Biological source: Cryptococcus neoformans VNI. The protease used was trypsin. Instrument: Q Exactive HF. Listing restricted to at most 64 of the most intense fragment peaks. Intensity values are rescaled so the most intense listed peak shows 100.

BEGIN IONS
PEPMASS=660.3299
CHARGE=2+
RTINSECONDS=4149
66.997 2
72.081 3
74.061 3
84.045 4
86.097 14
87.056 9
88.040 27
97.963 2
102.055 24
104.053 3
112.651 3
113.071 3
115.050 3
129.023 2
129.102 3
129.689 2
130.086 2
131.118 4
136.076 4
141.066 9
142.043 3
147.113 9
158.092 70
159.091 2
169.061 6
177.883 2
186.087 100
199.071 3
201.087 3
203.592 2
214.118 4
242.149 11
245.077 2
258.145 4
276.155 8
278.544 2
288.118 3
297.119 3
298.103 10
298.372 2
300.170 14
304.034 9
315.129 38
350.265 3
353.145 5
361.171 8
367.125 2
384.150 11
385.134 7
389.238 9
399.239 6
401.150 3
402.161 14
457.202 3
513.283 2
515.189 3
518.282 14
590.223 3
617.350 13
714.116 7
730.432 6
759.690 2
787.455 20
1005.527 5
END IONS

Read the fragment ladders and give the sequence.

Neutral mass 1318.645 Da (precursor m/z 660.3299, 2+).

Starting from water plus a proton (19.018), the y series reads from the C-terminus:
y1 147.113: +128.095 = K
y2 276.155: +129.042 = E
y3 389.238: +113.083 = L/I
y4 518.282: +129.044 = E
y5 617.350: +99.068 = V
y6 730.432: +113.082 = L/I
y7 787.455: +57.023 = G
y9 1005.527: +218.072 = tentatively A + M(+15.99), or M + S, order unknown
Difference between MH+ and the last y ion: 314.13 = tentatively Q + W, order unknown

From a start of one proton (1.007), the b ions read from the N-terminal end:
b2 186.087: +185.080 = tentatively A + N, or G + Q, order unknown
b3 315.129: +129.042 = E
b4 402.161: +87.032 = S
b6 590.223: +188.062 = tentatively G + M, or S + T, order unknown

b 402.161 plus y 787.455 differs from the neutral mass plus two protons by 131.04 = M

These singly charged ions give only part of the sequence: <185.080>ESMGLVELEK. Any L could be I.

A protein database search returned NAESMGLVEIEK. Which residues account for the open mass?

- NA: calculated 185.080, observed 185.080
Total: 1318.644 Da calculated, 1318.645 Da from the precursor.

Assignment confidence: very high
Explained peaks: b2+ = 186.09, a2+ = 158.09, b3+ = 315.13, imm E = 102.06, y7+ = 787.46, imm L/I = 86.10, b4+ = 402.16, y4+ = 518.28, y5+ = 617.35, b4-H2O+ = 384.15, b3-NH3+ = 298.10, y1+ = 147.11, a1+ = 87.06, y3+ = 389.24, y2+ = 276.16, b4-NH3+ = 385.13, b2-NH3+ = 169.06, y6+ = 730.43, y9+ = 1005.53, y2-H2O+ = 258.15, imm E-H2O = 84.05, int(AE) = 201.09, int(AES) = 288.12, b6+ = 590.22, imm M = 104.05, y1-H2O+ = 129.10, b5-H2O+ = 515.19, imm V = 72.08, b3-H2O+ = 297.12, y1-NH3+ = 130.09